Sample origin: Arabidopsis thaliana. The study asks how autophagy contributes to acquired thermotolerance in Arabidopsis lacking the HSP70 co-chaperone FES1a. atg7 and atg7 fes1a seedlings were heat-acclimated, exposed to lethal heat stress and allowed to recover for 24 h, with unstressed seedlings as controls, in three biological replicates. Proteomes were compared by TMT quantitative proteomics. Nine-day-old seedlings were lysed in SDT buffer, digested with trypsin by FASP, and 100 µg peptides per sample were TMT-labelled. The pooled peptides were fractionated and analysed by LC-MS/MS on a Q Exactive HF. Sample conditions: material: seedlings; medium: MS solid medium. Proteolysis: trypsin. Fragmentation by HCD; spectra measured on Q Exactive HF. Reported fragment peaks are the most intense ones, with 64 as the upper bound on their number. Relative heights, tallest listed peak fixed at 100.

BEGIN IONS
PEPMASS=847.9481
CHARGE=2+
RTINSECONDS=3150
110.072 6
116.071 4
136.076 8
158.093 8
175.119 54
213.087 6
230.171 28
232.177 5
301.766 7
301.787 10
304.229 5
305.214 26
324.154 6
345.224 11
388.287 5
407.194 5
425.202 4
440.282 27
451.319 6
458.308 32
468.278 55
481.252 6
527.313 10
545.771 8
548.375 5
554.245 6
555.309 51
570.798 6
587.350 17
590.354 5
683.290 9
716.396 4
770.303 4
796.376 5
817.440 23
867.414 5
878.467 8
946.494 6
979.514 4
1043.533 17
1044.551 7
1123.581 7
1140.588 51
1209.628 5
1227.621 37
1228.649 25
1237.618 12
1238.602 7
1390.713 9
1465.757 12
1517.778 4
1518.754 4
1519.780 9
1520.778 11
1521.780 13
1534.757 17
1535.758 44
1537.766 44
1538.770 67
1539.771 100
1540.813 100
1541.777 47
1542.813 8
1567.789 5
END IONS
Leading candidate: (+304.21)-YSPPETEEIAVR
Chance of being right: 0.99
Backbone bonds with an ion: 9 of 11 | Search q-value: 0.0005 | Residues whose order the peaks leave open: P4-E5, A10-V11
Interpreted peaks: 175.119 -> y1; 345.224 -> y3; 458.308 -> y4; 587.350 -> y5; 716.396 -> y6; 817.440 -> y7; 1043.533 -> y9; 1140.588 -> y10; 570.798 -> y10(2+); 1227.621 -> y11; 468.278 -> b1; 555.309 -> b2; 979.514 -> b6; 1520.778 -> b11; 158.093 -> y1-17; 440.282 -> a1; 527.313 -> a2; 324.154 -> int. PPE; 425.202 -> int. PPET; 554.245 -> int. PPETE; 683.290 -> int. PPETEE; 136.076 -> Y immonium; 305.214 -> whole tag; 1521.780 -> b11 M+1